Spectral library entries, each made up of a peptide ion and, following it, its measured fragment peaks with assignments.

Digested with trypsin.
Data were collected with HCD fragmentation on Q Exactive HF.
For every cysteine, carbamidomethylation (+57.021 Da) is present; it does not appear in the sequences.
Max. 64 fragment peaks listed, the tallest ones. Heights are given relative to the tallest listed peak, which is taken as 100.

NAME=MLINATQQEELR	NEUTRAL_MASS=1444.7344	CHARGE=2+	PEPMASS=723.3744
#peak_mz|intensity|annotation
217.136|100|a2+
245.131|71|b2+
1088.530|70|y9+
903.450|48|y7+
974.488|35|y8+
1201.614|26|y10+
806.485|25|
101.071|22|Imm-Q
211.143|20|
802.403|20|y6+
172.115|19|
175.119|18|y1+
288.202|18|y2+
888.502|17|
674.347|16|y5+
104.053|15|Imm-M
228.133|14|IN internal
324.229|13|
1071.507|11|y9-NH3+
299.171|10|INA internal
157.133|10|
706.426|10|
199.180|9|
397.172|9|
313.186|9|
369.221|9|
183.149|9|
546.289|9|y4+
185.128|8|
417.245|8|y3+
211.108|8|
341.216|8|LIN internal
358.216|7|b3+
242.149|7|
410.280|7|
393.248|6|
458.771|6|
785.386|6|
268.129|6|
136.075|6|
187.071|6|
237.122|6|
200.140|6|IN-CO internal
1184.588|5|y10-NH3+
339.202|5|
444.754|5|
1099.502|5|
141.065|5|
254.148|5|
509.308|5|
1070.521|5|y9-H2O+
650.365|5|
158.093|5|y1-NH3+
367.234|5|
665.376|4|
186.088|4|NA internal
102.055|4|Imm-E
183.113|4|
407.266|4|
639.413|4|
317.128|4|
352.199|4|
956.474|4|y8-H2O+
784.393|4|y6-H2O+
Est. probability: 99%

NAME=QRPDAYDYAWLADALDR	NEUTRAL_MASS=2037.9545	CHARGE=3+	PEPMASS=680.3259
#peak_mz|intensity|annotation
159.092|100|Imm-W
136.076|81|Imm-Y
660.330|73|y6+
185.165|67|
846.374|58|b7+
474.267|48|y4+
773.414|44|y7+
1080.474|37|b9+
175.119|36|y1+
120.081|34|
147.113|33|
589.294|30|y5+
1148.568|27|
917.409|26|
129.102|25|
959.494|25|y8+
847.356|24|
889.385|21|
574.788|19|
967.417|19|
331.233|19|
551.267|18|
213.160|17|
130.087|17|
459.209|17|
260.197|17|
1052.480|16|a9+
818.342|15|
1030.509|15|
1101.537|15|
212.103|14|
130.066|13|
1009.437|13|b8+
1002.470|13|
705.257|13|
328.186|13|
515.753|13|
631.333|12|
132.081|12|
517.273|11|
501.741|11|
780.352|10|
187.087|9|
581.380|9|
110.072|9|
1266.551|8|b10+
157.134|8|LA-CO internal
272.176|8|
962.507|8|
710.418|8|
568.284|8|b5+
273.119|7|y2-NH3+
602.328|7|
1033.536|7|
423.689|7|b7++
445.199|7|
497.245|7|b4+
200.140|7|
703.322|7|
424.245|7|
229.118|6|LD internal
403.231|6|y3+
185.128|6|LA internal
384.704|6|
Est. probability: 99%